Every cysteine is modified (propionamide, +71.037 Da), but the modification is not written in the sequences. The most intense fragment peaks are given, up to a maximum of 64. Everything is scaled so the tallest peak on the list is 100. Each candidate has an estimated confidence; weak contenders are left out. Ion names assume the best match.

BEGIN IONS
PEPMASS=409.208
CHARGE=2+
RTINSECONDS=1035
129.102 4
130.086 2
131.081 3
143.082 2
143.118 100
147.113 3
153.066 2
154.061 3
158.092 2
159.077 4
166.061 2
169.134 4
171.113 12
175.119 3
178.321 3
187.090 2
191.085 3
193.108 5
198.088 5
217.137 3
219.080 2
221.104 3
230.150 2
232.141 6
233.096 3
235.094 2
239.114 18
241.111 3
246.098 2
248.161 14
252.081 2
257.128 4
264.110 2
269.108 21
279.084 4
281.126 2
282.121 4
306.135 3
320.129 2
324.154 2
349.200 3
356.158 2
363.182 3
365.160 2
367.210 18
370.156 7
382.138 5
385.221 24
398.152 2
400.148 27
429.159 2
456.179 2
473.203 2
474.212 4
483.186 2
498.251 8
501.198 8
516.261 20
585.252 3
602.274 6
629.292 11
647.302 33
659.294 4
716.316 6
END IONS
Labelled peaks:
147.113 → y1
248.161 → y2
385.221 → y3
516.261 → y4
647.302 → y5
324.154 → y5^2
171.113 → b2
129.102 → y1-H2O
130.086 → y1-NH3
230.150 → y2-H2O
367.210 → y3-H2O
498.251 → y4-H2O
629.292 → y5-H2O
143.118 → a2
221.104 → int. HT-H2O
239.114 → int. HT
241.111 → int. MH-CO
269.108 → int. MH
370.156 → int. MHT
400.148 → int. MMH
501.198 → int. MMHT
Best hit: GLMMHTK
Assignment confidence: firm
PTMs: none
Chemical formula: C34H60N10O9S2
Monoisotopic mass: 816.3986 Da
Matched intensity: 72%
Cleavages seen: 5 of 6
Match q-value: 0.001
Order taken from the database: G1-L2

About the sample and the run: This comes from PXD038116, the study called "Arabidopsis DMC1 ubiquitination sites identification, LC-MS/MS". Sample details: organism: Arabidopsis thaliana; material: recombinant DMC1 protein purified from Escherichia coli; treatment: in vitro ubiquitination assay. The digesting enzyme was trypsin. The peptides were measured on Orbitrap Fusion Lumos.